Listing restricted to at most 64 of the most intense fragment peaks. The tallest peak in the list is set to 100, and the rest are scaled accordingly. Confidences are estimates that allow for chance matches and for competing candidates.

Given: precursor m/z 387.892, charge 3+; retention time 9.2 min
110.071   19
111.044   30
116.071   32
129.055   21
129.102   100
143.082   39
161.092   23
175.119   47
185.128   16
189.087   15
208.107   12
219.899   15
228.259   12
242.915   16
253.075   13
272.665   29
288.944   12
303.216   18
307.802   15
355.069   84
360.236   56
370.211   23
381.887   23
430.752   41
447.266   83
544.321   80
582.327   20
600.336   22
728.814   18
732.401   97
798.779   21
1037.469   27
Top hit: STIKSTPSGKR, 99%
PTMs: none
Calculated mass: 1160.6513 Da
Backbone bonds with an ion: 8 of 10
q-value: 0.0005
Source protein: Lymphocyte-specific protein 1 (LSP1, P33241)
Residues: 307-317
Organism: Homo sapiens
Observed mass: 1160.654 Da
Fragment annotation: 161.092: a(2) | 175.119: y(1) | 189.087: b(2) | 272.665: y(5)^2 | 303.216: y(2) | 360.236: y(3) | 370.211: internal PSGK | 381.887: prec-H2O^3 | 430.752: y(8)^2 | 447.266: y(4) | 544.321: y(5) | 600.336: b(6)-H2O | 732.401: y(7)

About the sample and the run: Organism of origin: Homo sapiens. Was there a digestion step? No, the peptides were measured without protease treatment. Instrument for these spectra: Orbitrap Ascend.